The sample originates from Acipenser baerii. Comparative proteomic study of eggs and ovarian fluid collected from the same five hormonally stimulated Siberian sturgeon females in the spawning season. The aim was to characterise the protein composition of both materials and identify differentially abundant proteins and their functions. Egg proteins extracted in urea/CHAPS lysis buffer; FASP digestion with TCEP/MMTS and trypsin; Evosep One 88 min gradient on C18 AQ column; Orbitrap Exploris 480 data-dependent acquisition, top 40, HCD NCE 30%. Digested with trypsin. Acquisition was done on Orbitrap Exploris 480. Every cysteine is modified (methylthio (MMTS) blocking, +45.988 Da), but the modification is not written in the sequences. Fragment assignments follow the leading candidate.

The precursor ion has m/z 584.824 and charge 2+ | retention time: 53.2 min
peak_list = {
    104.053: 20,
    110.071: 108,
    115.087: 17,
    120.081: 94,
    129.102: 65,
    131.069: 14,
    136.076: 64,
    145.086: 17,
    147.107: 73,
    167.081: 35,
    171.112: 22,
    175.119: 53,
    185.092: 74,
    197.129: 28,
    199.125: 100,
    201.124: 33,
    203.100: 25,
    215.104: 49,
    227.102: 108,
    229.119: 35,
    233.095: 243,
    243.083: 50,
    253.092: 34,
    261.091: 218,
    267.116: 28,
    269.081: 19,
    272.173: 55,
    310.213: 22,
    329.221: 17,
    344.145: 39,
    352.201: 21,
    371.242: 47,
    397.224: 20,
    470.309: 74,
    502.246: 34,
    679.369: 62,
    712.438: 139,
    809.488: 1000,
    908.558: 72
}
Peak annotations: y1 at 175.119, y2 at 272.173, y3 at 371.242, y4 at 470.309, y6 at 712.438, y7 at 809.488, y8 at 908.558, b2 at 261.091, b2-H2O at 243.083, a2 at 233.095, internal-VP at 197.129, internal-PE at 227.102, imm(M) at 104.053
Putative peptide: EMVPELVVPR [0.99]
Modifications: none; Share of listed intensity explained: 65%; Bond coverage: 7 of 9; Neutral mass: 1167.633 Da; Residues whose order the peaks leave open: E1-M2, E5-L6